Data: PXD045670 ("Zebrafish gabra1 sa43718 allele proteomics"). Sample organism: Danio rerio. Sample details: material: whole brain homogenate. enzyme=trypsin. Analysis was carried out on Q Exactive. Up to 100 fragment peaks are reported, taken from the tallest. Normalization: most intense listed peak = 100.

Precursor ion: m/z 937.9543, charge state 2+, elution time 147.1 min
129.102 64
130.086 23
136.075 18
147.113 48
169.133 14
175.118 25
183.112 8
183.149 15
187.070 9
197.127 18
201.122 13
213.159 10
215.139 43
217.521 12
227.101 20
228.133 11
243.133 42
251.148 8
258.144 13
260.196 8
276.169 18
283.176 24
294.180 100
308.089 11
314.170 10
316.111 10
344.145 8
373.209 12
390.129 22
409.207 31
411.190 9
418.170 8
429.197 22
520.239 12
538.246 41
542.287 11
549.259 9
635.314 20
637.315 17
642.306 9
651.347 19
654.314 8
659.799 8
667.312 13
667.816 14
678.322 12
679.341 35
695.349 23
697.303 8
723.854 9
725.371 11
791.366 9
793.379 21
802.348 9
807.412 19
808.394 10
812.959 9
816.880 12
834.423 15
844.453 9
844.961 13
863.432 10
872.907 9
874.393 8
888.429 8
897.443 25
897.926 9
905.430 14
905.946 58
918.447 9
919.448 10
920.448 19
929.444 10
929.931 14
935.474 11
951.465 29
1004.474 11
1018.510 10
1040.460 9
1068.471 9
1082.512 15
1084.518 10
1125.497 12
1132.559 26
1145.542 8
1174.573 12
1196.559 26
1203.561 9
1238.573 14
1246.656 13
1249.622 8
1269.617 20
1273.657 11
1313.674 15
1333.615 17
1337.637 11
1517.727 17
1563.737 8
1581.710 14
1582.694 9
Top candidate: LEADLHNM(ox)QGLVEDFK
Est. probability: 99%
PTMs: oxidation on M8 | Formula: C81H127N21O28S | Precursor error: +3.2 ppm | Share of listed intensity explained: 61% | Cleavages seen: 14 of 15 | Organism: Danio rerio | Precursor neutral mass: 1873.894 Da | Order taken from the database: L1-E2
Assigned peaks:
- 129.102: y(1)-H2O+
- 130.086: y(1)-NH3+
- 147.113: y(1)+
- 187.070: internal AD
- 213.159: internal LV
- 215.139: a(2)+
- 243.133: b(2)+
- 251.148: internal LH
- 276.169: y(2)-H2O+
- 294.180: y(2)+
- 314.170: b(3)+
- 316.111: internal EAD
- 344.145: internal VED
- 409.207: y(3)+
- 411.190: b(4)-H2O+
- 429.197: b(4)+
- 520.239: y(4)-H2O+
- 538.246: y(4)+
- 542.287: b(5)+
- 635.314: y(11)-CH4SO++
- 637.315: y(5)+
- 651.347: a(6)+
- 667.312: y(11)++
- 667.816: y(11)++ isotope
- 679.341: b(6)+
- 723.854: y(12)++
- 791.366: b(14)++
- 793.379: b(7)+
- 807.412: y(7)+
- 816.880: y(14)++
- 872.907: y(15)-NH3++
- 905.946: prec-CH4SO++
- 918.447: y(8)-NH3+
- 919.448: y(8)-NH3+ isotope
- 929.444: prec-NH3++
- 935.474: y(8)+
- 1004.474: b(9)-CH4SO+
- 1018.510: y(9)-CH4SO+
- 1068.471: b(9)+
- 1082.512: y(9)+
- 1125.497: b(10)+
- 1132.559: y(10)-CH4SO+
- 1196.559: y(10)+
- 1238.573: b(11)+
- 1269.617: y(11)-CH4SO+
- 1273.657: b(12)-CH4SO+
- 1333.615: y(11)+
- 1337.637: b(12)+
- 1517.727: b(14)-CH4SO+
- 1581.710: b(14)+